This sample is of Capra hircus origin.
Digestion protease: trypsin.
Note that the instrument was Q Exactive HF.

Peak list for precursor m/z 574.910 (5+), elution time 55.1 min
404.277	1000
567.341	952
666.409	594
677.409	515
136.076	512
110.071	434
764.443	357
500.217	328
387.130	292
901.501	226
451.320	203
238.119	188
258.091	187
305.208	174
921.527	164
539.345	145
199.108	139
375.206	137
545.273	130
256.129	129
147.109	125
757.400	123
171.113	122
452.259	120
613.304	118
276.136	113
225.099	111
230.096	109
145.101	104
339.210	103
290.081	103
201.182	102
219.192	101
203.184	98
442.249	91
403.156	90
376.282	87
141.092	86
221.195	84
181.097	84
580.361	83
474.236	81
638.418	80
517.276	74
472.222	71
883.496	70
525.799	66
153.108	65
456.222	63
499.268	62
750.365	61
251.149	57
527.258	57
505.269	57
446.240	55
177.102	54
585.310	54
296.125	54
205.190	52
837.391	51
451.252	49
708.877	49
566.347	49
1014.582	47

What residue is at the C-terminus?
That is lysine (K).

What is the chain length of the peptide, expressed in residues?
It contains 20 residues.

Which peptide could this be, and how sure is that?
(+304.21)-VYVPTGFAAFPC(+57.02)ELIHSPEK(+304.21) (near certain, 99%)

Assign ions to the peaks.
110.071 imm. H | 136.076 imm. Y | 171.113 internal-PT-28 | 181.097 internal-PT-18 | 199.108 internal-PT | 225.099 internal-HS | 230.096 internal-PC(+57.02)-28 | 238.119 internal-PTG-18 | 251.149 internal-IH | 256.129 internal-PTG | 258.091 internal-PC(+57.02) | 276.136 internal-GFA | 290.081 internal-C(+57.02)E | 339.210 y3^2 | 376.282 a1 | 387.130 internal-PC(+57.02)E | 404.277 b1 | 442.249 y5-18^2 | 451.252 y5^2 | 451.320 y1 | 474.236 internal-PTGFA | 500.217 internal-PC(+57.02)EL | 505.269 y10^3 | 539.345 a2 | 545.273 internal-PTGFAA | 567.341 b2 | 580.361 y2 | 638.418 a3 | 666.409 b3 | 677.409 y3 | 708.877 y9^2 | 757.400 y10^2 | 764.443 y4 | 883.496 y5-18 | 901.501 y5 | 921.527 b6 | 1014.582 y6